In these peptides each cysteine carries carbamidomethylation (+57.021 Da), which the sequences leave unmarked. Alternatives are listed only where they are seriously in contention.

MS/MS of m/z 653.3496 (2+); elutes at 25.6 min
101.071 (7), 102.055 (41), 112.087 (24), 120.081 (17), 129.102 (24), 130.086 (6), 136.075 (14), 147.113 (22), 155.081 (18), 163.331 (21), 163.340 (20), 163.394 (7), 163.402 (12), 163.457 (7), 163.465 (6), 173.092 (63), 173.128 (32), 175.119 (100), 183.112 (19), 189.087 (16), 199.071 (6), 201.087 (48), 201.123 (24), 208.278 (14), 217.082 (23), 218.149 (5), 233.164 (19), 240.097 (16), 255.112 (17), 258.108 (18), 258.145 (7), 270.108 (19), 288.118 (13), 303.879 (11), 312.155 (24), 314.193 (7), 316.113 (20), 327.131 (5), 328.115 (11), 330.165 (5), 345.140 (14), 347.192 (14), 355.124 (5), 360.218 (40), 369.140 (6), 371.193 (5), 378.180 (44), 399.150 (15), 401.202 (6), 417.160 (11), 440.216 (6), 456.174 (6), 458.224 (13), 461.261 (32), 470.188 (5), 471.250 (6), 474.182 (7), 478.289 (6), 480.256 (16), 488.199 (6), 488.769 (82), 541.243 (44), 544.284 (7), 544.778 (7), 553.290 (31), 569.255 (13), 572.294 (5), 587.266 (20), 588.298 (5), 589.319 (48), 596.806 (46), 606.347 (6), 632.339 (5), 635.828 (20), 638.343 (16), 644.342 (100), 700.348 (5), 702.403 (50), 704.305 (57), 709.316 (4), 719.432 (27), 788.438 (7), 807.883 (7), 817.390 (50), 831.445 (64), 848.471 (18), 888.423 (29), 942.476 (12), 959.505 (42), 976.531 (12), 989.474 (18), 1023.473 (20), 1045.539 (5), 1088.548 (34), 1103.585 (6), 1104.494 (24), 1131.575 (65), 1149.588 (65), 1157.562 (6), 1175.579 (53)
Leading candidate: LSEQELQFRR
How sure: 99%
Modifications: none
Precursor mass error: +0.7 ppm
Share of listed intensity explained: 58%
Bond coverage: 8 of 9
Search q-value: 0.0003
Protein match: MICOS complex subunit MIC60 (IMMT, Q16891)
Taxon: Homo sapiens
Stretches of unproven order: F8-R9
Marked peaks: y1 (175.119); parent-18(2+) (644.342); y7(2+) (488.769); b9 (1131.575); y6-17 (831.445); y9-17 (1175.579); y5-17 (702.403); y4-17 (589.319); y9(2+) (596.806); y7-17 (959.505); imm. E (102.055); y5(2+) (360.218); y8-17 (1088.548); y3-17 (461.261); a2 (173.128); y8(2+) (553.290); y5 (719.432); b3-18 (312.155); imm. R-17 (112.087); b2 (201.123); int(SE) (217.082); b5 (587.266); b2-18 (183.112); int(EQ) (258.108); y6 (848.471); imm. F (120.081); int(EQ-18) (240.097); y7-17(2+) (480.256); int(SE-28) (189.087); int(SEQ) (345.140); b5-18 (569.255); b4 (458.224); y7 (976.531); y2-17 (314.193); imm. Q (101.071); y8-18(2+) (544.284); int(SEQE) (474.182); y8-17(2+) (544.778); y3 (478.289); b4-18 (440.216); a9 (1103.585); int(SE-18) (199.071); y4 (606.347); b3 (330.165); b6 (700.348); int(QEL) (371.193); int(SEQ-18) (327.131); y9-17(2+) (588.298)
Another precursor seems to contribute: AEDTALYYCAK, 2+, precursor 652.79. Ions: y1 (147.113); b2 (201.087); y2 (218.149); b3 (316.113); y3 (378.180); b4 (417.160); b5 (488.199); y4 (541.243); y5 (704.305); y6 (817.390); y7 (888.423); y8 (989.474); y9 (1104.494)

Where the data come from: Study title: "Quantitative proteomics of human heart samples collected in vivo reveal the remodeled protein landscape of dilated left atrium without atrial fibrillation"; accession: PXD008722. Sample source (organism): Homo sapiens. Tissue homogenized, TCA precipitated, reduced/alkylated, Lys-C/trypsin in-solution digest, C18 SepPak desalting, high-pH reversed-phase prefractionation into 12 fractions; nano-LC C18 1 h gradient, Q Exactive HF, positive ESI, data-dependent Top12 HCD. Protein cleavage by trypsin. Dissociation method: HCD.